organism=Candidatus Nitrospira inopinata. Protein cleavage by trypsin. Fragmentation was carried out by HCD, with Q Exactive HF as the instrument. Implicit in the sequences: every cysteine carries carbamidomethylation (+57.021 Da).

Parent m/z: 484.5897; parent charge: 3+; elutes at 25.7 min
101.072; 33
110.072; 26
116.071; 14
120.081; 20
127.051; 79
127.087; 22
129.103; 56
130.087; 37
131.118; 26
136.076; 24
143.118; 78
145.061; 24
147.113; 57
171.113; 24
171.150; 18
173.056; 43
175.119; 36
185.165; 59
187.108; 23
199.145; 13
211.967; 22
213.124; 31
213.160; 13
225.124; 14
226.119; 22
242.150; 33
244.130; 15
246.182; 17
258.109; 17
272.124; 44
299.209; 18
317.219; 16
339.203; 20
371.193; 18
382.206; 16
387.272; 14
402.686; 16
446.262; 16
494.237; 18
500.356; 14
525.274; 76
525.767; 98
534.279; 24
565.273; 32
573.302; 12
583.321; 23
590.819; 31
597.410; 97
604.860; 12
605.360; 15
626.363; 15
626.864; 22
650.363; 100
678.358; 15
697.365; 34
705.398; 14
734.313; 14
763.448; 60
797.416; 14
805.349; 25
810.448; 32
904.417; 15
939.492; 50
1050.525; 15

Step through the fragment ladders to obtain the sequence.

The uncharged mass of the precursor at m/z 484.5897 (3+) is 1450.747 Da.

With water plus a proton (19.018) as the starting point, the y ladder from the C-terminus reads:
y1 147.113: +128.095 = K
y2 246.182: +99.069 = V
y3 317.219: +71.037 = A
y4 446.262: +129.043 = E
y5 583.321: +137.059 = H
y6 697.365: +114.044 = N
y7 810.448: +113.083 = L/I
y8 939.492: +129.044 = E
Delta (MH+ - last y): 512.26 = an open gap

b series, N-terminal residue first, counted from a proton (1.007):
b2 173.056: +172.049 = possibly D + G
b3 272.124: +99.068 = V

b 272.124 plus y 939.492 differs from the neutral mass plus two protons by 241.15 = possibly L/I + Q

These steps get as far as <gap 172.049>V<gap 241.15>ELNHEAVK, leaving the gaps open. Any L could be I.

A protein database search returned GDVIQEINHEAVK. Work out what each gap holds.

The gap of 172.049 is GD, calculated 172.048.
The gap of 241.15 is IQ, calculated 241.143.
Its calculated mass is 1450.742 Da, and the precursor gives 1450.747.

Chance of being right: 0.99
Fragment ions:
101.072	imm. Q
110.072	imm. H
129.103	y1-H2O
130.087	y1-NH3
145.061	a2
147.113	y1
173.056	b2
244.130	a3
246.182	y2
272.124	b3
299.209	y3-H2O
317.219	y3
371.193	internal-IQE
446.262	y4
494.237	internal-EINH
525.274	y9-H2O²⁺
525.767	y9-NH3²⁺
534.279	y9²⁺
583.321	y5
590.819	y10²⁺
697.365	y6
810.448	y7
939.492	y8
1050.525	y9-NH3